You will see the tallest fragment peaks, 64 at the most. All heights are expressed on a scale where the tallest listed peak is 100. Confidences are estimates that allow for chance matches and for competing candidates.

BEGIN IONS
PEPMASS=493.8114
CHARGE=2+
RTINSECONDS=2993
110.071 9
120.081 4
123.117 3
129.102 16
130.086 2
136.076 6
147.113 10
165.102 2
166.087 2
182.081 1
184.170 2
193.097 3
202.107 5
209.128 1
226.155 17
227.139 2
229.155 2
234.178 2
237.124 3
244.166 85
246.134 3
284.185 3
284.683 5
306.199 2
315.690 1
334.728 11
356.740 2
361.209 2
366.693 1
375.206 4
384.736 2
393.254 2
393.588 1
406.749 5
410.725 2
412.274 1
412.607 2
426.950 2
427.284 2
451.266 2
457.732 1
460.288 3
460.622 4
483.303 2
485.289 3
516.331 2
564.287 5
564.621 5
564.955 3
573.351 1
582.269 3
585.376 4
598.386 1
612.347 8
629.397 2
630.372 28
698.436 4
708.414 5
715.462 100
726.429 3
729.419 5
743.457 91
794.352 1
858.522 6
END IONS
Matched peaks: y1+ +K 147.11, y2+ +P 244.17, b4+ 516.33, b5+ +G 573.35, b6+ +G 630.37, b6++ 315.69, b7+ +I 743.46, y1-H2O+ 129.10, y1-NH3+ 130.09, y2-H2O+ 226.16, y2-NH3+ 227.14, b7-NH3+ 726.43, a7+ 715.46, Imm-F 120.08
Leading candidate: RLFVGGIPK - 99%
Modified residues: none
Mass error: +1.0 ppm
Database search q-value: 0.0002
Protein match: APOBEC1 complementation factor (A1CF, Q9NQ94)
Organism: Homo sapiens
Order not shown by the fragments: R1-V4

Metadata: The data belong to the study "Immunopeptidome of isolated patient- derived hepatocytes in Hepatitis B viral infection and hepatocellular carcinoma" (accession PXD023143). The biological material was derived from Homo sapiens. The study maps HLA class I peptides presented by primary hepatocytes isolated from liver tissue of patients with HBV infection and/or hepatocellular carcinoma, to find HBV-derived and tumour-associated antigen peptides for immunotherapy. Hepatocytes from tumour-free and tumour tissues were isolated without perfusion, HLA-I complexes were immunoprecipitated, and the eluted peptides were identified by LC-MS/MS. The workflow contained no protease digestion step. Measured on Orbitrap Fusion Lumos (HCD).